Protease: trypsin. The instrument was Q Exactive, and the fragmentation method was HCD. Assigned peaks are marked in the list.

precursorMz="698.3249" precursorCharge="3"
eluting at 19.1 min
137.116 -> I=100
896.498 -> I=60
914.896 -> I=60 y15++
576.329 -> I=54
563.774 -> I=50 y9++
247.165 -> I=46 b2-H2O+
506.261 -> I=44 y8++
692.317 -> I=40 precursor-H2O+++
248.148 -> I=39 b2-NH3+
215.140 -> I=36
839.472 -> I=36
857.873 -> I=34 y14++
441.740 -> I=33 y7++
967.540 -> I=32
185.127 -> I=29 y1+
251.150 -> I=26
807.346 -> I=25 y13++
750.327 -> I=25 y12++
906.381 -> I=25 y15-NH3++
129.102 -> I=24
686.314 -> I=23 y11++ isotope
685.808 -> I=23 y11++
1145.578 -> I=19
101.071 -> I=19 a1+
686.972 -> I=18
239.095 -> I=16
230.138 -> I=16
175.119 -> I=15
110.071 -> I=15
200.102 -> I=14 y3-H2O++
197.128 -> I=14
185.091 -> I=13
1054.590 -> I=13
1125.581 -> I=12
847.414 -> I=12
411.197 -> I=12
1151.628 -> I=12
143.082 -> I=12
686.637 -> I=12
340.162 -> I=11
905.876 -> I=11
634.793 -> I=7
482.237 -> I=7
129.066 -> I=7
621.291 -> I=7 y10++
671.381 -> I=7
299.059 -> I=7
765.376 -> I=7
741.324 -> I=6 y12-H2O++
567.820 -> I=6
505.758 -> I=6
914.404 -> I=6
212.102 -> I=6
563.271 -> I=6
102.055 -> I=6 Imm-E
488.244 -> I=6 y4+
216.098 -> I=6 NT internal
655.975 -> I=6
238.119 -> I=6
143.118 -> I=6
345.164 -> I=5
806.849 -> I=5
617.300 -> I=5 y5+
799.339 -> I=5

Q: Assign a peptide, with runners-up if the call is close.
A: QK(+8)NTNEEDDEVR(+10)EAMTR(+10) (confidence 99%)